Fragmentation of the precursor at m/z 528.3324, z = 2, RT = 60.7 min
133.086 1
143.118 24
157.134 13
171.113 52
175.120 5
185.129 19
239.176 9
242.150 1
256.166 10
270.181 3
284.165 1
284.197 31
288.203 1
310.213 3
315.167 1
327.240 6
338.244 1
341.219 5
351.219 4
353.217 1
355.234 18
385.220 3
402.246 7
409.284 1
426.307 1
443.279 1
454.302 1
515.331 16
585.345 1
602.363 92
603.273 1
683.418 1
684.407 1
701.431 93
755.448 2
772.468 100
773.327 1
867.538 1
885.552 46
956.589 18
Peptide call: VALAVSLNLR (secure)
PTMs: none | Calculated mass: 1054.6499 Da | Precursor error: +0.3 ppm | Bonds covered: 9 of 9 | From protein: Mevalonate kinase (MVK, Q03426) | Measured neutral mass: 1054.650 Da
Matched peaks: a2 143.118, internal AL-CO 157.134, b2 171.113, y1 175.120, internal AL 185.129, internal ALA 256.166, b3 284.197, y2 288.203, internal SLN 315.167, a4 327.240, internal LNL 341.219, y6++ 351.219, b4 355.234, y3-NH3 385.220, y3 402.246, a5 426.307, y8++ 443.279, b5 454.302, y4 515.331, y5 602.363, y6-H2O 683.418, y6-NH3 684.407, y6 701.431, y7-NH3 755.448, y7 772.468, y8-H2O 867.538, y8 885.552, y9 956.589

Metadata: Sample organism: Homo sapiens. Proteolysis was carried out with trypsin. Precursor fragmentation: HCD.